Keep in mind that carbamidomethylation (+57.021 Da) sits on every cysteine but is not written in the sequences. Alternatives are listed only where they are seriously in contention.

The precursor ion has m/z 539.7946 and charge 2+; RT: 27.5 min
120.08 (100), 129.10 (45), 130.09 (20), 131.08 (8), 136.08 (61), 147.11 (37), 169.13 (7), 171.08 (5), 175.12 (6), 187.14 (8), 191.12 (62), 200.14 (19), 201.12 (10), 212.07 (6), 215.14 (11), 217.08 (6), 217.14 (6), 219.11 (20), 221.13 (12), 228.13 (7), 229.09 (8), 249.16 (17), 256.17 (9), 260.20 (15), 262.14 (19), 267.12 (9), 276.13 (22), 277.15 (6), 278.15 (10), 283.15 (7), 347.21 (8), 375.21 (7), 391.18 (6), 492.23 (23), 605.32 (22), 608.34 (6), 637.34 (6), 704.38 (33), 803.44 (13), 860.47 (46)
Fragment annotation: 147.11 is y1 +K, 262.14 is y2 +D, 391.18 is y3 +E, 492.23 is y4 +T, 605.32 is y5 +I, 704.38 is y6 +V, 860.47 is y8 +GV, 219.11 is b2 +AF, 276.13 is b3 +G, 375.21 is b4 +V, 129.10 is y1-H2O, 130.09 is y1-NH3, 191.12 is a2, 347.21 is a4, 187.14 is IT-CO internal, 215.14 is IT internal, 256.17 is GVV internal, 120.08 is F immonium
Top hit: AFGVVITEDK (99%)
Modifications: none; Precursor error: +3.7 ppm; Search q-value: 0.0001

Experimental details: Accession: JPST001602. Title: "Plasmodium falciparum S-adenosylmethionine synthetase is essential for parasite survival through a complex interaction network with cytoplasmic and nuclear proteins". Sample conditions: organism: Plasmodium falciparum; strain: NF54; extract: streptavidin pull-down of biotinylated proteins; method: nanoLC-MS/MS Orbitrap Exploris 480 DDA positive mode. Enzyme: trypsin. The fragments were produced by HCD.